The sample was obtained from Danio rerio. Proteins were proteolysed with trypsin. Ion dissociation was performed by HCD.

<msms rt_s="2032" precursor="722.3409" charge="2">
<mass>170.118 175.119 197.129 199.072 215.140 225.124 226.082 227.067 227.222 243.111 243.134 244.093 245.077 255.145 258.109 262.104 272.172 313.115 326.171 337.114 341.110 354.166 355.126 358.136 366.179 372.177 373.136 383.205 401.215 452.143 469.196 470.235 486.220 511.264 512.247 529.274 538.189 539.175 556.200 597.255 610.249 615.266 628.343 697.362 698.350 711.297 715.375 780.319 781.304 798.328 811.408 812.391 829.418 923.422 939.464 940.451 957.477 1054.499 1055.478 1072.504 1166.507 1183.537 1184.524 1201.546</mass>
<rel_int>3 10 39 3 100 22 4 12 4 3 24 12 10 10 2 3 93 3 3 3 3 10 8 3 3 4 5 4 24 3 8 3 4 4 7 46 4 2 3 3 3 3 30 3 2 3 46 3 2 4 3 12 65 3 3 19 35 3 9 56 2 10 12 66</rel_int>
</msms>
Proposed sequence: EIEDQNSVQEPR
Confidence: very strong, 99%
Mods: none
Molecular formula: C58H94N18O25
Theoretical neutral mass: 1442.6638 Da
Error: +2.4 ppm
Protein match: Zgc:55673 protein (lsm14b, A8E580)
Observed mass: 1442.667 Da
Order taken from the database: E1-I2
Peak assignments: 175.119 -> y1 | 215.140 -> a2 | 225.124 -> b2-H2O | 227.067 -> int(ED-H2O) | 243.111 -> int(QN) | 243.134 -> b2 | 244.093 -> int(DQ) | 245.077 -> int(ED) | 255.145 -> y2-NH3 | 258.109 -> int(QE) | 272.172 -> y2 | 354.166 -> b3-H2O | 355.126 -> int(EDQ-H2O) | 358.136 -> int(DQN) | 372.177 -> b3 | 373.136 -> int(EDQ) | 383.205 -> y3-H2O | 401.215 -> y3 | 469.196 -> b4-H2O | 470.235 -> y8-H2O(2+) | 486.220 -> int(IEDQ) | 511.264 -> y4-H2O | 512.247 -> y4-NH3 | 529.274 -> y4 | 597.255 -> b5-H2O | 615.266 -> b5 | 628.343 -> y5 | 697.362 -> y6-H2O | 698.350 -> y6-NH3 | 711.297 -> b6-H2O | 715.375 -> y6 | 798.328 -> b7-H2O | 811.408 -> y7-H2O | 812.391 -> y7-NH3 | 829.418 -> y7 | 939.464 -> y8-H2O | 940.451 -> y8-NH3 | 957.477 -> y8 | 1054.499 -> y9-H2O | 1055.478 -> y9-NH3 | 1072.504 -> y9 | 1183.537 -> y10-H2O | 1184.524 -> y10-NH3 | 1201.546 -> y10